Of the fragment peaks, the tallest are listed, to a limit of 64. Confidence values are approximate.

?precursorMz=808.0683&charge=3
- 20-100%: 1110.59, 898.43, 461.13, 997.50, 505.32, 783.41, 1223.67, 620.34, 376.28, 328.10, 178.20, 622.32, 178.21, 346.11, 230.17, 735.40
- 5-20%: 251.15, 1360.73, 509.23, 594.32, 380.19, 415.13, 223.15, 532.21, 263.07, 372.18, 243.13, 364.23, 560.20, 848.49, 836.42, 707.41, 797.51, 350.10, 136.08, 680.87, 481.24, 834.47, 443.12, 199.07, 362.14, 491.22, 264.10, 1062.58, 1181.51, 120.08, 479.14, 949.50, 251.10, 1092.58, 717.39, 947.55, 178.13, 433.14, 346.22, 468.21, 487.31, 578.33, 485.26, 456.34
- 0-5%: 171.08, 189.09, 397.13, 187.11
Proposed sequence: ESM[Oxidation]DVLEELHILVDYDEK[TMT6plex] [0.99]
Elemental formula: C103[13C]4H169N22[15N]O38S
Theoretical neutral mass: 2421.1824 Da
Share of listed intensity explained: 69%
Cleavages seen: 10 of 17
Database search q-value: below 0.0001
Species: Mus musculus
Neutral mass: 2421.183 Da
Residues whose order the peaks leave open: E1-D4, V5-L9
Fragment matches: {"1110.59": "y7", "898.43": "y5", "461.13": "b4-H2O", "997.50": "y6", "505.32": "y2", "783.41": "y4", "1223.67": "y8", "620.34": "y3", "376.28": "y1", "346.11": "b3-H2O", "230.17": "tag ion", "251.15": "internal LH", "1360.73": "y9", "509.23": "internal EELH", "380.19": "internal ELH", "223.15": "internal LH-CO", "263.07": "internal M[Oxidation]D", "372.18": "internal LEE", "243.13": "internal LE", "364.23": "internal LHI", "560.20": "b5-H2O", "350.10": "internal SM[Oxidation]D", "136.08": "immonium Y", "680.87": "y9 2+", "199.07": "b2-H2O", "362.14": "internal M[Oxidation]DV", "1181.51": "b10-H2O", "479.14": "b4", "1092.58": "y7-H2O", "487.31": "y2-H2O", "485.26": "internal LEEL", "189.09": "a2"}

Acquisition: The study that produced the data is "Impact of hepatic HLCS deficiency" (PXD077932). The sample under study is from Mus musculus. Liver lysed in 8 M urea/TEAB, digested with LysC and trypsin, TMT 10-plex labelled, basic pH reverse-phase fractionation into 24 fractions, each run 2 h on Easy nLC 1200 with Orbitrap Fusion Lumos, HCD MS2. Sample conditions: run type: fraction series; material: liver; genotype: Hlcs floxed; time: 24 h fasted; tmt mix: eGFP-injected control and iCre-injected Hlcs liver knockout; fraction: 12. The protein sample was treated with trypsin for digestion. Instrument: Orbitrap Fusion Lumos; fragmentation: HCD.